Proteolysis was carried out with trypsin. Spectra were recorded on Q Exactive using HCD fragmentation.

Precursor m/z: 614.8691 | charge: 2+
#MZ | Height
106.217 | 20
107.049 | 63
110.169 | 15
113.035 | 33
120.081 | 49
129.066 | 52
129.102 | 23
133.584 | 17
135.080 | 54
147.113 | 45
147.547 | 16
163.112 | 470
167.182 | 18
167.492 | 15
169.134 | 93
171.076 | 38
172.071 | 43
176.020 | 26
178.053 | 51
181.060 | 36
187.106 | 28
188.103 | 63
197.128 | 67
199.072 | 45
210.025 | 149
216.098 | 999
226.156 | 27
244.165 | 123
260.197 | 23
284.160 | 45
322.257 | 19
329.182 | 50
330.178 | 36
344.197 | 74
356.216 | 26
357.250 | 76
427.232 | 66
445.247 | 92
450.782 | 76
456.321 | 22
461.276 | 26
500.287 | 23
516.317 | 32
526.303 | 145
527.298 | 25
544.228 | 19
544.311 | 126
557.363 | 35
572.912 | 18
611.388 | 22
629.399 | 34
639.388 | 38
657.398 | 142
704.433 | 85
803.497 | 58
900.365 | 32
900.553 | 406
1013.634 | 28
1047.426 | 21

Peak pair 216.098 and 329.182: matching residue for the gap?
Peak-to-peak difference 113.084; matches leucine or isoleucine (L/I), residue mass 113.084.

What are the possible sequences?
TNIPVFTVLPK [99%]

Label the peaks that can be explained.
147.113  y1+
244.165  y2+
357.250  y3+
456.321  y4+
557.363  y5+
704.433  y6+
803.497  y7+
900.553  y8+
450.782  y8++
1013.634  y9+
216.098  b2+
329.182  b3+
129.102  y1-H2O+
226.156  y2-H2O+
199.072  b2-NH3+
188.103  a2+
169.134  internal PV-CO
197.128  internal PV
344.197  internal PVF
445.247  internal PVFT
461.276  internal FTVL
544.311  internal PVFTV
657.398  internal PVFTVL
120.081  F immonium